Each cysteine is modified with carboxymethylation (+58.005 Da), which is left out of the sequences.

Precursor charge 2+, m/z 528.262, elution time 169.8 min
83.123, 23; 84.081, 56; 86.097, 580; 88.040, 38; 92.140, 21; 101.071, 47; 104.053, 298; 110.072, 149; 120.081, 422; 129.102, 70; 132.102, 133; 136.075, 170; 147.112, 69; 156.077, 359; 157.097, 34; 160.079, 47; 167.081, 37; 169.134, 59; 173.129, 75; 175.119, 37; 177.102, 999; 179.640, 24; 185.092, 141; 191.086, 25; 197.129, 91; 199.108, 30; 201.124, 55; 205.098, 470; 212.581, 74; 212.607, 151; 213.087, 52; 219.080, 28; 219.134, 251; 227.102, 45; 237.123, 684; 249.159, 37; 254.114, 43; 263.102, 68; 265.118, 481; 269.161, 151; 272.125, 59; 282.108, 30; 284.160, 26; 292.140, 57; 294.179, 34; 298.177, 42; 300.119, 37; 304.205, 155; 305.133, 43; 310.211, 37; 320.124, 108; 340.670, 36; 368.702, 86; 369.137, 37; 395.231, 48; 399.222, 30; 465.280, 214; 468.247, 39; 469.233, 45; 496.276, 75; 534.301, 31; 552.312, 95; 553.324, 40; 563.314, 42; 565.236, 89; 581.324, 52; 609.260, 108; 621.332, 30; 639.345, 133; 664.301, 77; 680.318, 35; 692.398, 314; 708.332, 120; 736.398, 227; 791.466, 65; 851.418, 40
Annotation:
156.077 → y1 +H
269.161 → y2 +L
465.280 → y4 +PV
552.312 → y5 +S
639.345 → y6 +S
736.398 → y7 +P
368.702 → y7 2+
851.418 → y8 +D
205.098 → b2 +GF
320.124 → b3 +D
534.301 → y5-H2O
621.332 → y6-H2O
177.102 → a2
157.097 → PS-CO internal
167.081 → PS-H2O internal
169.134 → PV-CO internal
185.092 → PS internal
197.129 → PV internal
213.087 → DP internal
254.114 → PSS-H2O internal
263.102 → FD internal
272.125 → PSS internal
282.108 → DPS-H2O internal
284.160 → SPV internal
300.119 → DPS internal
310.211 → PVL internal
468.247 → PSSPV internal
581.324 → PSSPVL internal
86.097 → imm. L/I
88.040 → imm. D
110.072 → imm. H
120.081 → imm. F
Possible peptides: {"GFDPSSPVLH": "firm, 99%"}
Formula: C48H70N12O15 | Matched intensity: 53% | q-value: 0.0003 | Cleavage: one end was not made by the enzyme | Order not shown by the fragments: G1-F2, P7-V8

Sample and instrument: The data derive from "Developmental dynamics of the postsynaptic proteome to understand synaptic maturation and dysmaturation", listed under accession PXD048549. Species listed for the study: Callithrix jacchus and Mus musculus. Recorded for this sample: health: normal; time: adult; extract: postsynaptic density fraction. The enzyme used for digestion was trypsin. Peptides were fragmented with HCD and the spectra were recorded on Q Exactive HF-X.